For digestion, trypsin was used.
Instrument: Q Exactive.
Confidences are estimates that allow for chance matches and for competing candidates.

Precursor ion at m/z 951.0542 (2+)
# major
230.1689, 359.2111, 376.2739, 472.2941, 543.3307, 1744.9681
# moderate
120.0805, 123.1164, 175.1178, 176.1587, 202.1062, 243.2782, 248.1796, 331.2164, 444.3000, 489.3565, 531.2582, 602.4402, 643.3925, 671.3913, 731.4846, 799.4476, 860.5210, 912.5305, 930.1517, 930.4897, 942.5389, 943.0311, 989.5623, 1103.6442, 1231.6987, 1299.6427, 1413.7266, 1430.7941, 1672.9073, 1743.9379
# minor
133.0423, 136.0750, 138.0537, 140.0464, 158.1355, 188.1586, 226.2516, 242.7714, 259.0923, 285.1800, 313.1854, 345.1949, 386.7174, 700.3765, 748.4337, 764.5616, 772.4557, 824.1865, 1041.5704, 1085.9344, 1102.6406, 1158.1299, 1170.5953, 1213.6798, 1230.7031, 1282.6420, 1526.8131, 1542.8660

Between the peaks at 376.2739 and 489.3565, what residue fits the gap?
The residue mass of leucine or isoleucine (L/I) is 113.0841, which matches the gap of 113.0826.

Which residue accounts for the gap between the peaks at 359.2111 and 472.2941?
The residue mass of leucine or isoleucine (L/I) is 113.0841, which matches the gap of 113.0830.

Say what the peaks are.
376.2739 = y1+ +K[+229.1629], 489.3565 = y2+ +L, 602.4402 = y3+ +I, 731.4846 = y4+ +E, 860.5210 = y5+ +E, 989.5623 = y6+ +E, 1102.6406 = y7+ +I, 1230.7031 = y8+ +Q, 359.2111 = b1+ +[+229.1629]-E, 472.2941 = b2+ +L, 543.3307 = b3+ +A, 671.3913 = b4+ +Q, 799.4476 = b5+ +Q, 912.5305 = b6+ +I, 1041.5704 = b7+ +E, 1299.6427 = b9+ +EE, 1213.6798 = y8-NH3+, 1282.6420 = b9-NH3+, 331.2164 = a1+, 444.3000 = a2+, 643.3925 = a4+, 942.5389 = precursor-NH3++, 259.0923 = internal-EE, 313.1854 = internal-LAQ, 230.1689 = whole tag

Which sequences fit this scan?
- [+229.1629]-ELAQQIEEEILK[+229.1629]	99%

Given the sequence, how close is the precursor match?
The mass error is +0.8 ppm, as the calculated m/z is 951.0534.

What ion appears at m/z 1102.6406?
The ion y7+ accounts for m/z 1102.6406: the last 7 residues (IEEEILK), charge 1+.

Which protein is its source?
Probable ATP-dependent RNA helicase DDX23 (NEMVEDRAFT_v1g228991, A7RYA5), residues 438 to 449.

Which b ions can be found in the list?
b1, b2, b3, b4, b5, b6, b7 and b9.